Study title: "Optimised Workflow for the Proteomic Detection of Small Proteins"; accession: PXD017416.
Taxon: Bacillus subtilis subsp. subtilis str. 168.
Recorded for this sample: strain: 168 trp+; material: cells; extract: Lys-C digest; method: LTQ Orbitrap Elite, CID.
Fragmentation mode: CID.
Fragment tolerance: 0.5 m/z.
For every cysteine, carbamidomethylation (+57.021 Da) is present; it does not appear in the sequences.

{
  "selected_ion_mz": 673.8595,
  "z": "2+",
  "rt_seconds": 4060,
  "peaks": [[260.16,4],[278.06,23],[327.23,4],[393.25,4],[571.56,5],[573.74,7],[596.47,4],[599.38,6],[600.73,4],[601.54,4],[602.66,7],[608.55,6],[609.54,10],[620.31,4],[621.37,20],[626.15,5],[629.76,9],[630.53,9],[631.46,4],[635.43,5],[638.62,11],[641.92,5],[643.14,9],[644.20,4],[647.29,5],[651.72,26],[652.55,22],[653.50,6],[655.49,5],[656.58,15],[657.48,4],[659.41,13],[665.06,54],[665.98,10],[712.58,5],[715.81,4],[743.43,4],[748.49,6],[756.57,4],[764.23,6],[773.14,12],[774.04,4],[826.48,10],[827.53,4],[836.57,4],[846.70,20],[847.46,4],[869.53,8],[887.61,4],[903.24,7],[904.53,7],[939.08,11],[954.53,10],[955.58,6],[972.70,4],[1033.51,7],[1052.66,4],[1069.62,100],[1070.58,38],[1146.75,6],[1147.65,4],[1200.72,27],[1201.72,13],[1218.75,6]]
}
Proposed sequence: SLLERLNQDMK
Confidence: 0.99
PTMs: none
Chemical formula: C56H99N17O19S
Explained intensity: 53%
Cleavages seen: 9 of 10
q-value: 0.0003
Protein match: Uncharacterized protein YqeY (yqeY, P54464)
Position in protein: 2-12
Measured neutral mass: 1345.704 Da
Residues the ladder does not order: S1-L2
Assigned peaks: 278.06 -> y2 | 393.25 -> y3 | 635.43 -> y5 | 748.49 -> y6 | 904.53 -> y7 | 1033.51 -> y8 | 1146.75 -> y9 | 599.38 -> b5 | 712.58 -> b6 | 826.48 -> b7 | 954.53 -> b8 | 1069.62 -> b9 | 1200.72 -> b10 | 260.16 -> y2-18 | 621.37 -> y10-18^2+ | 1052.66 -> b9-17 | 665.06 -> p-18^2+ | 827.53 -> b7 M+1 | 955.58 -> b8 M+1 | 1070.58 -> b9 M+1 | 1147.65 -> y9 M+1 | 1201.72 -> b10 M+1